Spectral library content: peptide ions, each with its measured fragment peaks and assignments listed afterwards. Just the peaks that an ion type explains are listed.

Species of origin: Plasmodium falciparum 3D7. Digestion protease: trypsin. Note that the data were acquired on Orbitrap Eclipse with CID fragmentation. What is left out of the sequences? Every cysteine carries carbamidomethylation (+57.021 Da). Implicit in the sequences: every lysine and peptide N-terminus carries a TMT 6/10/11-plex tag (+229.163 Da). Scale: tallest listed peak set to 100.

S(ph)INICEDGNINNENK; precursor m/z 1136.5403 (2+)
    (376.276 7) "y1"
    (412.276 6) "b2-98"
    (490.319 15) "y2"
    (526.320 6) "b3-98"
    (619.362 7) "y3"
    (639.404 11) "b4-98"
    (733.406 13) "y4"
    (737.381 11) "b4"
    (847.448 26) "y5"
    (928.478 12) "b6-98"
    (960.533 11) "y6"
    (1043.504 100) "b7-98"
    (1074.576 5) "y7"
    (1113.586 15) "y8-18"
    (1114.569 47) "y8-17"
    (1131.597 44) "y8"
    (1141.483 5) "b7"
    (1214.570 8) "b9-98"
    (1246.625 21) "y9"
    (1327.655 10) "b10-98"
    (1357.656 5) "y10-18"
    (1375.667 11) "y10"
    (1425.630 7) "b10"
    (1441.699 6) "b11-98"
    (1517.684 5) "y11-18"
    (1518.673 9) "y11-17"
    (1535.698 35) "y11"
    (1648.783 10) "y12"
    (1684.775 10) "b13-98"
    (1745.801 6) "y13-17"
    (1762.826 17) "y13"
    (1782.770 5) "b13"
    (1798.823 7) "b14-98"
    (1875.911 9) "y14"
Chance of being right: 99%